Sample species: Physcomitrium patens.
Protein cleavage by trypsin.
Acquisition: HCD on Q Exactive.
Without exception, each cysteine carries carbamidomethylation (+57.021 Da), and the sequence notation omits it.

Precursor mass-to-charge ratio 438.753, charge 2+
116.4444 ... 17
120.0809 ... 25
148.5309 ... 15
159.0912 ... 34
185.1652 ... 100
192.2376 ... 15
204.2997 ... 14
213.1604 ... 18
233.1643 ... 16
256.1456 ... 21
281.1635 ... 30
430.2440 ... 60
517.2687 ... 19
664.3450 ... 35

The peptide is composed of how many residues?
7 residues long.

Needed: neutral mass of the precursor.
875.491 Da; that is (m/z − 1.00728) times 2.

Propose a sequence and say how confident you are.
VLFSPWK
Chance of being right: 0.95
Other candidates: none found

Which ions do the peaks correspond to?
185.1652 (a2); 430.2440 (y3); 664.3450 (y5); 159.0912 (imm(W)); 120.0809 (imm(F)); 517.2687 (y4); 213.1604 (b2)

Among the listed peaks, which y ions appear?
y3, y4 and y5.